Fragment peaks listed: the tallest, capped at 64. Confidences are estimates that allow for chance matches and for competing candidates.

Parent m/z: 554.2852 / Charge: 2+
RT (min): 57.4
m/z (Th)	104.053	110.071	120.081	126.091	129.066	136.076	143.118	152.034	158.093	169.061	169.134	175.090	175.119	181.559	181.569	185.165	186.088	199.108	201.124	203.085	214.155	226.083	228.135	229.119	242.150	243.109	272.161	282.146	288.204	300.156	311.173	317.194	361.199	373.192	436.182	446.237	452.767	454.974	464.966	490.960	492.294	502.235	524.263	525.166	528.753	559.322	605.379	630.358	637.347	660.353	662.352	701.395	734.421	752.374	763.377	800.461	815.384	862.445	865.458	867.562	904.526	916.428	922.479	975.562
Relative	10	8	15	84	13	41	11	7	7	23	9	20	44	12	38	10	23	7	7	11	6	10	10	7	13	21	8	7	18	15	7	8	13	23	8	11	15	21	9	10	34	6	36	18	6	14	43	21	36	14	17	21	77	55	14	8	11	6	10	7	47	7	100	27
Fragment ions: 175.119 (y1), 361.199 (y2), 524.263 (y3), 637.347 (y4), 752.374 (y5), 865.458 (y6), 922.479 (y7), 186.088 (b2), 243.109 (b3), 169.061 (b2-NH3), 226.083 (b3-NH3), 916.428 (b8-NH3), 158.093 (a2), 136.076 (Imm-Y)
Suggested sequence: GQGLDIYWR
Certainty: 0.99
PTMs: none; Formula: C51H74N14O14; Explained intensity: 33%; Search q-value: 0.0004; Organism: Saccharomyces cerevisiae; Measured neutral mass: 1106.556 Da

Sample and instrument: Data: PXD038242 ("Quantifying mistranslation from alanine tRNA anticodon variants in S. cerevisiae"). The sample under study is from Saccharomyces cerevisiae. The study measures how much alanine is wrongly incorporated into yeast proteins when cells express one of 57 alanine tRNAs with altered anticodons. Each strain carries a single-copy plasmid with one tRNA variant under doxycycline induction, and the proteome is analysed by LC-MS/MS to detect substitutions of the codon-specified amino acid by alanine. Recorded for this sample: material: cells; medium: medium lacking leucine and uracil. The enzyme used for digestion was trypsin. The spectra come from Orbitrap Eclipse, and fragmentation was by HCD.